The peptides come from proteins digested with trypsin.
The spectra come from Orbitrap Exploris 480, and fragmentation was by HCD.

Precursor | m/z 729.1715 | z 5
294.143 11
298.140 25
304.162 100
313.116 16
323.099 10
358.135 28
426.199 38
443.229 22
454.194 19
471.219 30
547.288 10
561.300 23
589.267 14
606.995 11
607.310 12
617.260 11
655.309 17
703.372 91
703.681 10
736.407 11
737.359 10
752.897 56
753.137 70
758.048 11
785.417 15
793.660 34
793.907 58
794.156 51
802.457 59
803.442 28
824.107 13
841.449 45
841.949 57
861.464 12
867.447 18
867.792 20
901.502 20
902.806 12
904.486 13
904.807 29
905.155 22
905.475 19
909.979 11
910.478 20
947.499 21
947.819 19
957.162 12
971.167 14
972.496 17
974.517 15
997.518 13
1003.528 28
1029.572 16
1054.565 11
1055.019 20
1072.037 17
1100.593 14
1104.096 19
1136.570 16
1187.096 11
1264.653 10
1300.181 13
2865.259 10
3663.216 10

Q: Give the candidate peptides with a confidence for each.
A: GGENIYPAELEDFFLKHPQVQEAQVVGVKDER (99%)

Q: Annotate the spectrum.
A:
* 304.162 = y2
* 547.288 = y4
* 703.372 = y6
* 802.457 = y7
* 901.502 = y8
* 1029.572 = y9
* 1100.593 = y10
* 841.449 = y15++
* 561.300 = y15+++
* 909.979 = y16++
* 606.995 = y16+++
* 1104.096 = y19++
* 736.407 = y19+++
* 785.417 = y20+++
* 904.486 = y23+++
* 947.499 = y24+++
* 971.167 = y25+++
* 1003.528 = y26+++
* 358.135 = b4
* 471.219 = b5
* 454.194 = b5-NH3
* 617.260 = b6-NH3
* 443.229 = a5
* 298.140 = internal-PAE
* 841.949 = y15++ M+1
* 910.478 = y16++ M+1